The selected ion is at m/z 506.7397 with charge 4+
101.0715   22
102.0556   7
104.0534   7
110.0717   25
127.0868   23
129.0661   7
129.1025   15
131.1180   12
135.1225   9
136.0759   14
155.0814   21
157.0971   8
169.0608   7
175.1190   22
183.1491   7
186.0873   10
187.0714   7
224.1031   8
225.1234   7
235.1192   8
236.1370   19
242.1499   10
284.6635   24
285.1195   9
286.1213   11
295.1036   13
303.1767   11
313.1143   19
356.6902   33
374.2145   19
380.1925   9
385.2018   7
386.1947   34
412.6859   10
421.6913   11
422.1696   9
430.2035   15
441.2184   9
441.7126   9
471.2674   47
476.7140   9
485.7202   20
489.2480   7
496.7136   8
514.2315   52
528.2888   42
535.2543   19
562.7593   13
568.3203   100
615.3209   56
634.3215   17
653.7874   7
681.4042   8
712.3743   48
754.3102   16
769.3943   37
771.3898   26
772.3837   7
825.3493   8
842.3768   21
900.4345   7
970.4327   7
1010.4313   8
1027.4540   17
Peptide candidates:
1. QGDRGEAGAQGPMGPSGPAGAR (99%)
Mods: none | Formula: C80H130N30O30S | Precursor error: +0.4 ppm | Share of listed intensity explained: 59% | Cleavages seen: 14 of 21 | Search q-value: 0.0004 | Protein match: Collagen alpha-1(II) chain (Col2a1, P28481) | Position in protein: 1085-1106 | Organism: Mus musculus
Annotation: y1 = 175.1190; y3 = 303.1767; y4 = 374.2145; y5 = 471.2674; y5^2 = 236.1370; y6 = 528.2888; y7 = 615.3209; y8 = 712.3743; y8^2 = 356.6902; y9 = 769.3943; y9^2 = 385.2018; y10 = 900.4345; b2 = 186.0873; b5 = 514.2315; b9 = 842.3768; b9^2 = 421.6913; b10 = 970.4327; b10^2 = 485.7202; b11 = 1027.4540; b12^2 = 562.7593; y10-H2O^2 = 441.7126; b2-NH3 = 169.0608; b8-NH3 = 754.3102; b9-NH3 = 825.3493; b9-H2O^2 = 412.6859; b10-H2O^2 = 476.7140; b11-NH3 = 1010.4313; a1 = 101.0715; internal-GP-CO = 127.0868; internal-AG = 129.0661; internal-GP = 155.0814; internal-GE = 187.0714; internal-GPM = 286.1213; imm(E) = 102.0556; imm(M) = 104.0534

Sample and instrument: The sample derives from Mus musculus. Conditions of this sample: treatment: pulsed SILAC heavy lysine diet. Proteolysis was carried out with trypsin. MS/MS fragmentation: HCD.